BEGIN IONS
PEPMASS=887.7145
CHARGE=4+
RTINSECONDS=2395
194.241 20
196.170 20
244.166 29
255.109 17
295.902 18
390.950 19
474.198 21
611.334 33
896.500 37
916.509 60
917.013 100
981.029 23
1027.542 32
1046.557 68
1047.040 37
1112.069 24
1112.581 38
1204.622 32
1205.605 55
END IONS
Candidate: TPVIILSDGMIGQMMEPVEFNYRPSKELKPK 90%
Modifications: none | Formula: C159H259N39O46S3 | Theoretical neutral mass: 3546.8289 Da | Mass error: +0.0 ppm | Matched intensity: 70% | Bond coverage: 8 of 30 | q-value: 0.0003 | Organism: Eubacterium maltosivorans | Observed mass: 3546.829 Da | Order not fixed by the main ion series: T1-G9, G12-Q13, P17-K29, P30-K31
What each peak is:
- 244.166: y2
- 611.334: y15^3
- 896.500: b9
- 916.509: y15^2
- 917.013: y15^2 13C
- 981.029: y16^2
- 1027.542: b10
- 1046.557: y17^2
- 1112.069: y18^2
- 1112.581: y18^2 13C
- 1204.622: y20^2

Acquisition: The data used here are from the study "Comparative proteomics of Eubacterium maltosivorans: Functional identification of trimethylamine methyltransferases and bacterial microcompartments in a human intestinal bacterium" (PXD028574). Sample source (organism): Eubacterium maltosivorans. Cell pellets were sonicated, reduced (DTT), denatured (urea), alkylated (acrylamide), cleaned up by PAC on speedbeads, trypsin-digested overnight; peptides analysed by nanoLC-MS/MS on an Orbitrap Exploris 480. Experimental condition: material: cells; medium: basal medium with 2.5 g/L peptone and 2.5 g/L yeast extract; treatment: carnitine; dose: 20 mM; time: late exponential phase. Proteolysis: trypsin. Which instrument and fragmentation? Orbitrap Exploris 480 and HCD.